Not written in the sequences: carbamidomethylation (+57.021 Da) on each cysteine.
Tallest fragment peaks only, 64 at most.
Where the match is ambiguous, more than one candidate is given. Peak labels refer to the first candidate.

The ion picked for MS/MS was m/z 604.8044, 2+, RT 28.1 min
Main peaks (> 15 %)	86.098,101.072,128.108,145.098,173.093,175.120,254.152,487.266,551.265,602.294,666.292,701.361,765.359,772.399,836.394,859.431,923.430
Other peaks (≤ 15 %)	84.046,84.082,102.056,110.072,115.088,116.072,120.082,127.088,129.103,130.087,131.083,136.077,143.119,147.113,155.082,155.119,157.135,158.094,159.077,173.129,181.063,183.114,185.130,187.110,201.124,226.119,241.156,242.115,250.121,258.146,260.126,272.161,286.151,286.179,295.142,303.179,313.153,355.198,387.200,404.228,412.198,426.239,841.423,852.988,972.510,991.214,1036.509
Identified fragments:
imm(Q-NH3) 84.046
imm(L/I) 86.098
imm(Q) 101.072
SA-CO internal 131.083
a2 145.098
b2-H2O 155.082
AL-CO internal 157.135
y1-NH3 158.094
SA internal 159.077
b2 173.093
LS-CO internal 173.129
y1 175.120
LS-H2O internal 183.114
AL internal 185.130
LS internal 201.124
ALS-H2O internal 254.152
SAV internal 258.146
ALS internal 272.161
y2-NH3 286.151
b3 286.179
y2 303.179
b4-H2O 355.198
y3-NH3 387.200
y3 404.228
b5-H2O 426.239
y4-CH4SO 487.266
y4 551.265
y5-CH4SO 602.294
y5 666.292
y6-CH4SO 701.361
y6 765.359
y7-CH4SO 772.399
y7 836.394
y8-CH4SO 859.431
y8 923.430
y9-CH4SO 972.510
y9 1036.509
Putative peptide: TALSAVDM(+15.99)TQR [99%]
Modifications: oxidation on M8; Calculated monoisotopic mass: 1207.5867 Da; Bond coverage: 9 of 10; Source protein: DNA-directed RNA polymerase I subunit RPA1 (POLR1A, O95602); Location: 505-515; Taxon: Homo sapiens; Precursor neutral mass: 1207.594 Da; Order not fixed by the main ion series: T1-A2

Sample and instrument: The analysed material came from Homo sapiens. Sample details: strain: Flp-In T-REx HEK293; material: cell lysate; genotype: stable expression of EGFP-CALCOCO1; treatment: bait: EGFP-CALCOCO1; extract: GFP immunoprecipitate. Peptides were generated by digestion with trypsin. Recorded with HCD fragmentation (instrument: Q Exactive).